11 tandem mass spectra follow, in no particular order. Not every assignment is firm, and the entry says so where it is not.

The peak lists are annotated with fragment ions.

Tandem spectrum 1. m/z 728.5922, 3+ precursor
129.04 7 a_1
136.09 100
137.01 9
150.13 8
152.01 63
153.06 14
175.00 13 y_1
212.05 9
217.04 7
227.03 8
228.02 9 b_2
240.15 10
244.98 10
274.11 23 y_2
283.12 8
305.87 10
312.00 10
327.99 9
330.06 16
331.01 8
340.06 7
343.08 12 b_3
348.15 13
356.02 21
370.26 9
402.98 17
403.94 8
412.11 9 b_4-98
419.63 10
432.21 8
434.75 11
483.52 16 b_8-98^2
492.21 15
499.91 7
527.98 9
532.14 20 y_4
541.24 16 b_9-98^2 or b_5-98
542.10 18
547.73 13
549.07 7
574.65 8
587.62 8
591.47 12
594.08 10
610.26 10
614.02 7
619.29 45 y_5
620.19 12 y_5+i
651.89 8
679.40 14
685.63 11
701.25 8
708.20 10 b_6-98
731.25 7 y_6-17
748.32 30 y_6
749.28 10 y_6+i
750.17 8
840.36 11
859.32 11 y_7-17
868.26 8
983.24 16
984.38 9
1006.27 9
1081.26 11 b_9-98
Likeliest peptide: RADS[+79.9663]ES[+79.9663]EEDEQESEEVR (99%)
Theoretical neutral mass: 2182.7577 Da
From protein: Splicing factor C9orf78 homolog (Q3TQI7)

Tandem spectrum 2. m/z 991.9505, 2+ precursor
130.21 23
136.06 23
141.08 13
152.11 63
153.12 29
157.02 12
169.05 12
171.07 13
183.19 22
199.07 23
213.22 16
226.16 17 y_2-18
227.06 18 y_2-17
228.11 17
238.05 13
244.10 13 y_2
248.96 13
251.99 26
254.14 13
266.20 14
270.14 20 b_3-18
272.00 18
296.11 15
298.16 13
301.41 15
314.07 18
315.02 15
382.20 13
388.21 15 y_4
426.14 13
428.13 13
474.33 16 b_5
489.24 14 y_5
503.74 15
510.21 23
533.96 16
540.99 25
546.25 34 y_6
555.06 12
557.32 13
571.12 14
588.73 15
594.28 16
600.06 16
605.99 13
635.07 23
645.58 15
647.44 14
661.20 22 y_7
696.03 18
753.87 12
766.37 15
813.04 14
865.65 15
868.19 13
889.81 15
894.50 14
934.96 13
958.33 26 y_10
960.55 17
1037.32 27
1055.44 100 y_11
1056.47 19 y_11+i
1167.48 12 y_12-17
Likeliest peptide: LSSVSGS[+79.9663]TEPPSLDGTSGPK (35%); or LS[+79.9663]SVSGSTEPPSLDGTSGPK (20%); or LSSVS[+79.9663]GSTEPPSLDGTSGPK (20%); or LSS[+79.9663]VSGSTEPPSLDGTSGPK (15%)
These differ only in where the modification sits.
From protein: Caskin-2 (Caskin2, Q8VHK1)

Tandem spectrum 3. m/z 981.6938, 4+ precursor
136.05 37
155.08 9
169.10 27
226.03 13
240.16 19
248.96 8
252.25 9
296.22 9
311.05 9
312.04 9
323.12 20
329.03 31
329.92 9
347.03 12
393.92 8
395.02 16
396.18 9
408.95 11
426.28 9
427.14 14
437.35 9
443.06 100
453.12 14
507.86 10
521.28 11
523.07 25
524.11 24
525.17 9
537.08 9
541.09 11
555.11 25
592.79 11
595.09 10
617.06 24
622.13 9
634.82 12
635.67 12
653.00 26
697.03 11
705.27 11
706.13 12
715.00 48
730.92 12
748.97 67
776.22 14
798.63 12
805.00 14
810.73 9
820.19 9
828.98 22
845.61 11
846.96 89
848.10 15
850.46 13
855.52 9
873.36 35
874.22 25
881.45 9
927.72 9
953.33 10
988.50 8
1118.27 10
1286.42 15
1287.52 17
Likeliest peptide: no reliable match

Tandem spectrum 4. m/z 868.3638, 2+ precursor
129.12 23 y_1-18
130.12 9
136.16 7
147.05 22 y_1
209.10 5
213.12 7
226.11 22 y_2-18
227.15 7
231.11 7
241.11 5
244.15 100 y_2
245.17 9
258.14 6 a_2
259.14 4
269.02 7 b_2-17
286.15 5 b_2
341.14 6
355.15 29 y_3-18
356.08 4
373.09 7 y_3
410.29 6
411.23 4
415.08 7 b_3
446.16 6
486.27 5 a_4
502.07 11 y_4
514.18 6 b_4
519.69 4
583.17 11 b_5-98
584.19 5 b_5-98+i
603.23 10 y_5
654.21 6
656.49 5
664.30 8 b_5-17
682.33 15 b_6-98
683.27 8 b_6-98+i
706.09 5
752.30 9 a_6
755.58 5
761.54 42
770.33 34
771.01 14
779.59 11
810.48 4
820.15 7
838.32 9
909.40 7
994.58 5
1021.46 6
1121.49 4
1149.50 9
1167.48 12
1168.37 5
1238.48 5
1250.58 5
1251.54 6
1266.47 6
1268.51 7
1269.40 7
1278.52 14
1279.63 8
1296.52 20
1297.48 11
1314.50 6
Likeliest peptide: EREVS[+79.9663]VSS[+79.9663]VTEEPK (35%); or EREVS[+79.9663]VS[+79.9663]SVTEEPK (25%); or EREVSVS[+79.9663]S[+79.9663]VTEEPK (20%); or EREVS[+79.9663]VSSVT[+79.9663]EEPK (10%)
These differ only in where the modification sits.
From protein: Protein ELYS (Ahctf1, Q8CJF7)

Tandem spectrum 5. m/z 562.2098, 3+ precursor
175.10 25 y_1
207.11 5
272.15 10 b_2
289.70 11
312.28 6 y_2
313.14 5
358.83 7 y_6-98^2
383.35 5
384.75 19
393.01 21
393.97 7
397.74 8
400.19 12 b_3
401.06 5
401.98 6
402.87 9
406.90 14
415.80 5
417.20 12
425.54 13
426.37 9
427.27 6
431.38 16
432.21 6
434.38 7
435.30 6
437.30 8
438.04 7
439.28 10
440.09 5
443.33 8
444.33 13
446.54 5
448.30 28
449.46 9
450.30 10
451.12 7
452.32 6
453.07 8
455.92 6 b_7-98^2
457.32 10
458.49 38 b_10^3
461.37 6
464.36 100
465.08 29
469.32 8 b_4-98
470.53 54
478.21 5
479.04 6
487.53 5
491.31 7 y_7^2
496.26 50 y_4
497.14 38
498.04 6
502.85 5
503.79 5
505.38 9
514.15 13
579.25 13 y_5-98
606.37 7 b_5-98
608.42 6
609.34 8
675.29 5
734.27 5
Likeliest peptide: RDKS[+79.9663]HS[+79.9663]HT[+79.9663]PSHR (95%)
Theoretical neutral mass: 1683.6069 Da
From protein: Serine/arginine repetitive matrix protein 2 (Srrm2, Q8BTI8)

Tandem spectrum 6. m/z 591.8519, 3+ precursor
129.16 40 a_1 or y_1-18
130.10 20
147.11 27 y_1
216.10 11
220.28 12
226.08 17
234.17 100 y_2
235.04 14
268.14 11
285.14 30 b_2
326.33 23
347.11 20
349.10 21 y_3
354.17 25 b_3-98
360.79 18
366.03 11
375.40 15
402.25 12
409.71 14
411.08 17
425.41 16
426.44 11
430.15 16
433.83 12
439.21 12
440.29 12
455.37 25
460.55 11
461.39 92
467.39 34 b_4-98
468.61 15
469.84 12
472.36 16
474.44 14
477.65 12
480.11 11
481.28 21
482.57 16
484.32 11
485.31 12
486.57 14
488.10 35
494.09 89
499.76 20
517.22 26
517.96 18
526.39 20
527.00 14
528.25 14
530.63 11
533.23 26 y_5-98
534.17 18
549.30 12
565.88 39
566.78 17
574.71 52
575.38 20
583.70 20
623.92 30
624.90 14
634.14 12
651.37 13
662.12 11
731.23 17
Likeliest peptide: RKS[+79.9663]LS[+79.9663]DS[+79.9663]ES[+79.9663]DDSK (95%)
Theoretical neutral mass: 1772.5346 Da
From protein: Chromobox protein homolog 3 (Cbx3, P23198)

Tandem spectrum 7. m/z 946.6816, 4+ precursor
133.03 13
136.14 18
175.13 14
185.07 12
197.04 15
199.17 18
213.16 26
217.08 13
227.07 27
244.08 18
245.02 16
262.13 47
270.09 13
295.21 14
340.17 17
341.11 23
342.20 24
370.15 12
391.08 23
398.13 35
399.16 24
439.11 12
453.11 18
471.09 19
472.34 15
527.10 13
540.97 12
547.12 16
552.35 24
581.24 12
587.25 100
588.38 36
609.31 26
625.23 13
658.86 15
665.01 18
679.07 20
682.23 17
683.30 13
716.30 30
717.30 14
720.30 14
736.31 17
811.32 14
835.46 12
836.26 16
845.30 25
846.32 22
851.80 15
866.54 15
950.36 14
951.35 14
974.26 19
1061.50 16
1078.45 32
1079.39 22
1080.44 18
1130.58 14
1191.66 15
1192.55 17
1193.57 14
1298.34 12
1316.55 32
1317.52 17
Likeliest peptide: no reliable match

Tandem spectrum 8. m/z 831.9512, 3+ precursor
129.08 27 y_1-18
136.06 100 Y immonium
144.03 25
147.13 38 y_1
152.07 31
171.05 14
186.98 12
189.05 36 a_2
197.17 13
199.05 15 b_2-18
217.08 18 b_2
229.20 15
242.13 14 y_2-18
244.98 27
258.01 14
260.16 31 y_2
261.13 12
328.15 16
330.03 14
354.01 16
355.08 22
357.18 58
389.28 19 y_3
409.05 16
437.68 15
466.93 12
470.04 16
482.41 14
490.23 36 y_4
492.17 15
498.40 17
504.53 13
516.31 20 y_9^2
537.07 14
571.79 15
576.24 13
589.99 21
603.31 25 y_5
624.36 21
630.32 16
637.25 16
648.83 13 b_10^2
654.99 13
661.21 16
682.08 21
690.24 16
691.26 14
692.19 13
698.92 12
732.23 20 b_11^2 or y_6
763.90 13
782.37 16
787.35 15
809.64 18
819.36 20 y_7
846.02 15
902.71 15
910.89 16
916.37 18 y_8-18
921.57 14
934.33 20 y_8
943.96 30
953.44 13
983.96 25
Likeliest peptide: DTYS[+79.9663]DRS[+79.9663]GS[+79.9663]SS[+79.9663]PDSEITELK (15%); or DTYS[+79.9663]DRS[+79.9663]GSS[+79.9663]S[+79.9663]PDSEITELK (15%); or DTYS[+79.9663]DRSGS[+79.9663]S[+79.9663]S[+79.9663]PDSEITELK (10%); or DTYSDRS[+79.9663]GS[+79.9663]S[+79.9663]S[+79.9663]PDSEITELK (10%); or something unlisted (50%)
These differ only in where the modification sits.

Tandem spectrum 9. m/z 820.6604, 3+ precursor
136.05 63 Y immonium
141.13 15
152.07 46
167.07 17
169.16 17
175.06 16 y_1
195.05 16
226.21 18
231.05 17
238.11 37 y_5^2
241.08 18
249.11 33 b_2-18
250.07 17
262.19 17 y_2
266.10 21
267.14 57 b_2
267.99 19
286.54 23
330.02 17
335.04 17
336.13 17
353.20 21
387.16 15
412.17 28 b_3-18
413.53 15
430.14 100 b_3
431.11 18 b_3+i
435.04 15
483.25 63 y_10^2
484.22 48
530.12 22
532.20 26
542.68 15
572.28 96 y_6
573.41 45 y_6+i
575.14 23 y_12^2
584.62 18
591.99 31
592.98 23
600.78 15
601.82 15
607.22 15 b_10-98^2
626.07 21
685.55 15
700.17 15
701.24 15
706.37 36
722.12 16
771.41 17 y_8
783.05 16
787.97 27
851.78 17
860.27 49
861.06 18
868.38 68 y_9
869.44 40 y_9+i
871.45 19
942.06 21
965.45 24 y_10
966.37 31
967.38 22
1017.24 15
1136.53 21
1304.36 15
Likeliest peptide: EHYPVS[+79.9663]S[+79.9663]PSS[+79.9663]PSPPAQPGGVSR (30%); or EHYPVSS[+79.9663]PSS[+79.9663]PS[+79.9663]PPAQPGGVSR (15%); or EHYPVSS[+79.9663]PS[+79.9663]S[+79.9663]PSPPAQPGGVSR (15%); or EHYPVS[+79.9663]S[+79.9663]PS[+79.9663]SPSPPAQPGGVSR (10%); or something unlisted (30%)
These differ only in where the modification sits.

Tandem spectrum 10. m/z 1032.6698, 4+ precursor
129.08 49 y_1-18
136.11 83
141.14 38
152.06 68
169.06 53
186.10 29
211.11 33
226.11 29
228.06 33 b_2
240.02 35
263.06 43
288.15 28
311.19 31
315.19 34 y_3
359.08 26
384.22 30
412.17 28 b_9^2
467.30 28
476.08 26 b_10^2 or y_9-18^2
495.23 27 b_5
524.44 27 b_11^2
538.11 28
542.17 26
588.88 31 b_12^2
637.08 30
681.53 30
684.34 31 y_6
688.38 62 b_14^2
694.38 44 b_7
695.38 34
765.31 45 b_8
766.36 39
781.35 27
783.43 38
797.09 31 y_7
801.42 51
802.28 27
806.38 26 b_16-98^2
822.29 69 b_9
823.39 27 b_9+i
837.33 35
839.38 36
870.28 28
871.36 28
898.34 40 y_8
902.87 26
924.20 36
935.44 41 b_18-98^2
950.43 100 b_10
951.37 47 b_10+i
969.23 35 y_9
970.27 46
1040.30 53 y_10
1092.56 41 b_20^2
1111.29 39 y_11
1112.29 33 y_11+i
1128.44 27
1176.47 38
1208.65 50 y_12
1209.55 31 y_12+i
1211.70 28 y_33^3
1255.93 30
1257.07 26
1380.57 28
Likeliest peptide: ARPVAAQAGKPEAKS[+79.9663]S[+79.9663]EESES[+79.9663]DSGET[+79.9663]PAAATLTTS[+79.9663]PAK (25%); or ARPVAAQAGKPEAKS[+79.9663]S[+79.9663]EES[+79.9663]ESDSGET[+79.9663]PAAATLTTS[+79.9663]PAK (15%); or ARPVAAQAGKPEAKS[+79.9663]S[+79.9663]EESES[+79.9663]DS[+79.9663]GETPAAATLTTS[+79.9663]PAK (15%); or ARPVAAQAGKPEAKS[+79.9663]S[+79.9663]EESESDS[+79.9663]GET[+79.9663]PAAATLTTS[+79.9663]PAK (10%); or something unlisted (35%)
These differ only in where the modification sits.

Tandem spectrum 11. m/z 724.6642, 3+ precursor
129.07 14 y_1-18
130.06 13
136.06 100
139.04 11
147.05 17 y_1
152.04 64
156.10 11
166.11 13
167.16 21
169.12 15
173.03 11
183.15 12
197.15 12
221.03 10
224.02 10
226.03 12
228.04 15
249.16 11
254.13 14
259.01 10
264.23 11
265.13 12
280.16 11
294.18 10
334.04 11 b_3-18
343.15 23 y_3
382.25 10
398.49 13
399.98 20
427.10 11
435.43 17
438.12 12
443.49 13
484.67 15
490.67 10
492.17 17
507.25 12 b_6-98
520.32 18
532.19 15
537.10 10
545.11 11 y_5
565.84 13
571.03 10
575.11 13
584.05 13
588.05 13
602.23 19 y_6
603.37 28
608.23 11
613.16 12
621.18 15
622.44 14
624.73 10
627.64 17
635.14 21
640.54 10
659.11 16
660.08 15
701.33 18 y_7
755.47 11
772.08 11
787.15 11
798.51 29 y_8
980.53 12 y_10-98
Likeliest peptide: S[+79.9663]PSGPVKS[+79.9663]PPLS[+79.9663]PVGTTPVK (95%)
Theoretical neutral mass: 2170.9718 Da
From protein: Ashwin (Q922M7)

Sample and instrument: This sample is of Mus musculus origin. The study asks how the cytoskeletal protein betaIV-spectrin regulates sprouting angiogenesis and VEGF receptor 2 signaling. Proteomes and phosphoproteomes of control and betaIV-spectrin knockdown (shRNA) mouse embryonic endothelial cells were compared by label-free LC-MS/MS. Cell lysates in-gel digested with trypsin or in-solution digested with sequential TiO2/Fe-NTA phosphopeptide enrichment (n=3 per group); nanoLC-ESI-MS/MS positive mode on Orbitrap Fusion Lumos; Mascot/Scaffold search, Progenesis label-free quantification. Acquisition was done on Orbitrap Fusion Lumos. Fragments were measured at unit resolution, so match them within 0.5 m/z.